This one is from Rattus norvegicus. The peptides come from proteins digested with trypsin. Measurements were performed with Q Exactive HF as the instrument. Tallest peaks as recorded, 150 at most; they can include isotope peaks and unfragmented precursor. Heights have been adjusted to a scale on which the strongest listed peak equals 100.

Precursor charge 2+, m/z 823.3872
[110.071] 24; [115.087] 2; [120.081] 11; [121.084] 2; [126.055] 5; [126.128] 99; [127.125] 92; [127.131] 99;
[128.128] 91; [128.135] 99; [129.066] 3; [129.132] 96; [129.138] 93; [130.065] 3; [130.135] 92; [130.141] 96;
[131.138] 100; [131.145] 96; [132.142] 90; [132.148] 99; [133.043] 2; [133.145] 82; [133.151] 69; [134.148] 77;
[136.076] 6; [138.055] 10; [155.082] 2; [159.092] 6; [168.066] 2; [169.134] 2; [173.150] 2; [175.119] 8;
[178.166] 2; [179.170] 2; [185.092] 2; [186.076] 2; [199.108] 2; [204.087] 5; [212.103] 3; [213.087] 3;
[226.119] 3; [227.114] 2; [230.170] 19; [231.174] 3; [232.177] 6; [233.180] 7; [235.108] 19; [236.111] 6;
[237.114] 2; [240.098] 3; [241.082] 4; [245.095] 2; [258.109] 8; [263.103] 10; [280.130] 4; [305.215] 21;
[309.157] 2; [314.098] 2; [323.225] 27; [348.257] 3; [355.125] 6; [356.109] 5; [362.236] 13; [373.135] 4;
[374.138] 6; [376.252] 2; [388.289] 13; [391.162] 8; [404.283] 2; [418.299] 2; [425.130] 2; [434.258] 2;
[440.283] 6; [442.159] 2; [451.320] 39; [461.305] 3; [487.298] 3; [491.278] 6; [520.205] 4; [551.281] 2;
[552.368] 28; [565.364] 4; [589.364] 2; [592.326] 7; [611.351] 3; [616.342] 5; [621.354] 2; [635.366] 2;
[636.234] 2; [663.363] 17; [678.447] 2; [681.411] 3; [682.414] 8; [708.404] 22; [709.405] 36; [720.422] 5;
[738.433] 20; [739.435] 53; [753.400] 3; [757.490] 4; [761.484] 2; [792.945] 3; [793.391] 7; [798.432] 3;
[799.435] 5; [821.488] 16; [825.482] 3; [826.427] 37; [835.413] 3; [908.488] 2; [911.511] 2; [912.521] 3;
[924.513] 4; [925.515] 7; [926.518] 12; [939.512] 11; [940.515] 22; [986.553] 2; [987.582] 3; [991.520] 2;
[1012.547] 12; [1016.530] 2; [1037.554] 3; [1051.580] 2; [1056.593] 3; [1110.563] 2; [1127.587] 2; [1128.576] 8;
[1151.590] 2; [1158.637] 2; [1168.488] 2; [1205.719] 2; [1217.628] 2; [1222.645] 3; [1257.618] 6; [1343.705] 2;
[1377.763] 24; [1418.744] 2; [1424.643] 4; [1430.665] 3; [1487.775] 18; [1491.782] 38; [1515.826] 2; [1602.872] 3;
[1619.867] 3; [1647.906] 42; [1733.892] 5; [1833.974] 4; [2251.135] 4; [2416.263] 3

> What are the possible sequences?
1) DFQEDSWGETK[TMTpro] 0.99

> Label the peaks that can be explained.
m/z 131.138: tag reporter
m/z 128.135: tag reporter
m/z 132.148: tag reporter
m/z 127.131: tag reporter
m/z 126.128: tag reporter
m/z 131.145: tag reporter
m/z 129.132: tag reporter
m/z 130.141: tag reporter
m/z 129.138: tag reporter
m/z 127.125: tag reporter
m/z 130.135: tag reporter
m/z 128.128: tag reporter
m/z 132.142: tag reporter
m/z 133.145: tag reporter
m/z 134.148: tag reporter
m/z 133.151: tag reporter
m/z 451.320: y1
m/z 552.368: y2
m/z 305.215: cleaved tag
m/z 738.433: y4
m/z 235.108: a2
m/z 120.081: immonium F
m/z 263.103: b2
m/z 391.162: b3
m/z 236.111: a2 13C
m/z 159.092: immonium W
m/z 374.138: b3-NH3
m/z 720.422: y4-H2O
m/z 520.205: b4
m/z 924.513: y5
m/z 681.411: y3
m/z 121.084: immonium F 13C
m/z 237.114: a2 13C2
m/z 245.095: b2-H2O

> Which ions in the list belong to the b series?
b2, b3 and b4.